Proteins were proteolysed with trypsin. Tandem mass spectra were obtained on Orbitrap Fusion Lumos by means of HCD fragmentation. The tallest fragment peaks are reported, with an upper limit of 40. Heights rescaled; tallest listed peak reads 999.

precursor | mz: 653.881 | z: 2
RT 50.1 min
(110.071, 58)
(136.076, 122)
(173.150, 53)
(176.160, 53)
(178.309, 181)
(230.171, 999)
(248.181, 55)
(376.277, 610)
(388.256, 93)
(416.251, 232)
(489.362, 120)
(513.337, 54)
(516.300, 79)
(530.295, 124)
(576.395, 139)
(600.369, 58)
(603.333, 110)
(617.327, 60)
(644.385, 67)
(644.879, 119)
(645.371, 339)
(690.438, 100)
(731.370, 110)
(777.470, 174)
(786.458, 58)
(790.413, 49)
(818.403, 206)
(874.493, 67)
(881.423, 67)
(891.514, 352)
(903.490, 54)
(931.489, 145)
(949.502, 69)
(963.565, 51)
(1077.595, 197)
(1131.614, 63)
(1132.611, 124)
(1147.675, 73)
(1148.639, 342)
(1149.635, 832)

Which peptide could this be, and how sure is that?
[TMT6plex]-WNSNSIK[TMT6plex]
Confidence in the match: 0.99

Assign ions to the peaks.
230.171 cleaved tag | 376.277 y1 | 388.256 a1 | 416.251 b1 | 489.362 y2 | 530.295 b2 | 576.395 y3 | 617.327 b3 | 644.879 prec-18^2 | 645.371 prec-17^2 | 690.438 y4 | 731.370 b4 | 777.470 y5 | 790.413 a5 | 818.403 b5 | 874.493 y6-17 | 891.514 y6 | 903.490 a6 | 931.489 b6
Likely interfering peptide: [TMT6plex]-ASQSYDSAGQVK[TMT6plex]DDVSHK[TMT6plex] [z=4] - 513.337 y2 | 516.300 b3 | 600.369 y3 | 603.333 b4 | 881.423 b6